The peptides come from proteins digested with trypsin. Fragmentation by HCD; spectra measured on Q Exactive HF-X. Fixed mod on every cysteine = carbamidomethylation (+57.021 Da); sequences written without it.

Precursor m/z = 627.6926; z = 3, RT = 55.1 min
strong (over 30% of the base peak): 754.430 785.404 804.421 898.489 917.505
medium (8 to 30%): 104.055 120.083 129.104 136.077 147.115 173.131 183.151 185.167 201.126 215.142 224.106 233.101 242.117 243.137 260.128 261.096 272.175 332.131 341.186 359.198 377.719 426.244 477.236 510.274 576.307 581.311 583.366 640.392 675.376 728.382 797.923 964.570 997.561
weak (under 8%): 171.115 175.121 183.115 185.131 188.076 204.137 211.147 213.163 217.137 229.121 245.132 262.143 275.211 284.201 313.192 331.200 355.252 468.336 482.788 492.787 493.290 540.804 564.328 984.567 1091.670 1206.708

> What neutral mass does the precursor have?
The expression (m/z − 1.00728) × 3 evaluates to 1880.056 Da.

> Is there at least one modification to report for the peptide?
Negative.

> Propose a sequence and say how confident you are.
RVVIDGNPLLEVVSQDK
How sure: 99%
Lower-ranked matches: none close

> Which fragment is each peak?
120.083 is b2-17(2+); 129.104 is y1-18; 147.115 is y1; 262.143 is y2; 355.252 is b3; 377.719 is b7(2+); 426.244 is b8(2+); 468.336 is b4; 477.236 is y4; 482.788 is b9(2+); 564.328 is y10(2+); 576.307 is y5; 583.366 is b5; 640.392 is b6; 675.376 is y6; 754.430 is b7; 804.421 is y7; 917.505 is y8; 964.570 is b9; 1206.708 is b11

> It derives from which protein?
Prolyl oligopeptidase family serine peptidase (RAK27_17360, A0AAW9K6V8, Carnobacterium maltaromaticum), residues 6 to 22.

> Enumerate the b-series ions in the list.
b3, b4, b5, b6, b7, b8, b9 and b11.

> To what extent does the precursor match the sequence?
The error is +10.2 ppm, given a calculated m/z of 627.6862.